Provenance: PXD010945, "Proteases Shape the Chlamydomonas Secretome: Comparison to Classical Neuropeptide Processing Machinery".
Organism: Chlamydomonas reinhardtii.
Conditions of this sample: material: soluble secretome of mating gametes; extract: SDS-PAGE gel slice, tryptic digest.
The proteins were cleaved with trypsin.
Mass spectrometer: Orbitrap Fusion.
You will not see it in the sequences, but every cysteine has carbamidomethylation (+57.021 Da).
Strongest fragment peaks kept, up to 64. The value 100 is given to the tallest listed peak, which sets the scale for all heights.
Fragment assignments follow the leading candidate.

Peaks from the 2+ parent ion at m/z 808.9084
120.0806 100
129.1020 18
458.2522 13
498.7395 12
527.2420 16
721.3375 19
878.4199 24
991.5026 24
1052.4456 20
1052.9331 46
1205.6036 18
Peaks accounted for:
  458.2522 y3 +WPR
  878.4199 y7
  991.5026 y8 +I
  1205.6036 y10 +DV
  527.2420 b5
  120.0806 immonium F
Potential peptides:
#1 DPAKDVIGFTDWPR - probable
PTMs: none; Calculated mass: 1615.7995 Da; Precursor error: +1.7 ppm; Intensity explained: 63%; Bonds covered: 5 of 13; Source protein: NADH:flavin oxidoreductase/NADH oxidase N-terminal domain-containing protein (CHLRE_17g727300v5, A8J6R7); Protein's organism: Chlamydomonas reinhardtii; Observed mass: 1615.802 Da; Order taken from the database: D1-K4, G8-D11, W12-R14